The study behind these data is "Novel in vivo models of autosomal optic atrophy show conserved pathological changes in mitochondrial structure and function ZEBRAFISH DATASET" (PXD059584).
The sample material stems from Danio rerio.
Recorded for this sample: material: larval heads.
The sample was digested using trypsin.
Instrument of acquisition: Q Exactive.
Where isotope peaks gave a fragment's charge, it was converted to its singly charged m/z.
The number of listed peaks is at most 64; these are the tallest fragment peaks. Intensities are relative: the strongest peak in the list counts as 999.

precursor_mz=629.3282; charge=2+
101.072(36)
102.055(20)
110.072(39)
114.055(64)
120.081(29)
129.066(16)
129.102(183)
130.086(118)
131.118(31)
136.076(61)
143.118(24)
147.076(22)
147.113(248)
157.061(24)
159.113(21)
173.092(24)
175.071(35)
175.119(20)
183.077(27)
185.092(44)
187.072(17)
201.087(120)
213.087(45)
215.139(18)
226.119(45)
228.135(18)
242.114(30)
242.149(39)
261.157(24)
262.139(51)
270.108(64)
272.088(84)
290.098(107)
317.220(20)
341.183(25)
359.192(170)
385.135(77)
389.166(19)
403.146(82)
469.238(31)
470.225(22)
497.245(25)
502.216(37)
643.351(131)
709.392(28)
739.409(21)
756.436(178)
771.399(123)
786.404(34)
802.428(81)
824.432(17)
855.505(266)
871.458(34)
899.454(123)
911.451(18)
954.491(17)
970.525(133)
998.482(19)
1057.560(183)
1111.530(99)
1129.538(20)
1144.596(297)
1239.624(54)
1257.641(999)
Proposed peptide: (+42.01)-ASSDVLRQPDK - 0.99
Molecular formula: C52H88N16O20
Calculated monoisotopic mass: 1256.6361 Da
Precursor mass error: +4.6 ppm
Share of listed intensity explained: 86%
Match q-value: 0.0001
From protein: Septin (septin10, Q568B3)
Protein positions: 2-12
Species: Danio rerio
Measured neutral mass: 1256.642 Da
Order taken from the database: none
Identified fragments: imm(Q) at 101.07, b1 at 114.06, y1-H2O at 129.10, y1-NH3 at 130.09, int(SS-CO) at 147.08, y1 at 147.11, int(SS-H2O) at 157.06, a2 at 173.09, int(SS) at 175.07, b2-H2O at 183.08, int(PD-CO) at 185.09, b2 at 201.09, int(PD) at 213.09, int(QP) at 226.12, y2 at 262.14, b3-H2O at 270.11, int(SSD-H2O) at 272.09, int(SSD) at 290.10, y3-H2O at 341.18, y3 at 359.19, b4-H2O at 385.14, int(SSDV) at 389.17, b4 at 403.15, y4-H2O at 469.24, y4-NH3 at 470.23, int(RQPD) at 497.25, b5 at 502.22, y5 at 643.35, y6-NH3 at 739.41, y6 at 756.44, b7 at 771.40, y7 at 855.51, a8 at 871.46, b8 at 899.45, y8 at 970.53, y9 at 1057.56, b10 at 1111.53, y10 at 1144.60, precursor at 1257.64